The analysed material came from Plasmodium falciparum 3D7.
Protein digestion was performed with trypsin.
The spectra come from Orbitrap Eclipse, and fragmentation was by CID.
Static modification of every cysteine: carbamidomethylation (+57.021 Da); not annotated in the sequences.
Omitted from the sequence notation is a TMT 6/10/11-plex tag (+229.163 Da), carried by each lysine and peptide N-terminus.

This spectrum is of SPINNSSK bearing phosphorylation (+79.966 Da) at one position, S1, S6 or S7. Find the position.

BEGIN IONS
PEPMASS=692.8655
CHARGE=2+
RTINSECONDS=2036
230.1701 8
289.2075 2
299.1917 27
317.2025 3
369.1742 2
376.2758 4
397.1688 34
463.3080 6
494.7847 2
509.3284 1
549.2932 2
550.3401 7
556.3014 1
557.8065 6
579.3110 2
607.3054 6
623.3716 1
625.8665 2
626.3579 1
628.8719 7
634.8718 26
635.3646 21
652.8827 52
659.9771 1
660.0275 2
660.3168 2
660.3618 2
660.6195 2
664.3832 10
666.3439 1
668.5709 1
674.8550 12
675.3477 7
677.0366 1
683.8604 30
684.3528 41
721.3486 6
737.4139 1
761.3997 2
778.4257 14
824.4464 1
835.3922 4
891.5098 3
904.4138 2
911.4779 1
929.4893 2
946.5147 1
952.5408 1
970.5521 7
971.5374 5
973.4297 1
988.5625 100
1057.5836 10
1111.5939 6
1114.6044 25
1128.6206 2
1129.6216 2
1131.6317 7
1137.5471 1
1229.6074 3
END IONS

It is on S1, making the peptide S[Phospho]PINNSSK. It is S1, and not S6, that fits b1 at 397.1688, y5 at 778.4257 and y7 at 988.5625. The observation of b1 at 397.1688, y5 at 778.4257 and y7 at 988.5625 is consistent with S1 and inconsistent with S7.

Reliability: 99%
Explained peaks: 230.1701 tag ion | 369.1742 a1 | 376.2758 y1 | 397.1688 b1 | 463.3080 y2 | 494.7847 y7++ | 509.3284 b3-H3PO4 | 550.3401 y3 | 579.3110 a3 | 607.3054 b3 | 623.3716 b4-H3PO4 | 664.3832 y4 | 683.8604 p-H2O++ | 684.3528 p-NH3++ | 721.3486 b4 | 737.4139 b5-H3PO4 | 761.3997 y5-NH3 | 778.4257 y5 | 824.4464 b6-H3PO4 | 835.3922 b5 | 891.5098 y6 | 904.4138 b6-H2O | 911.4779 b7-H3PO4 | 970.5521 y7-H2O | 971.5374 y7-NH3 | 988.5625 y7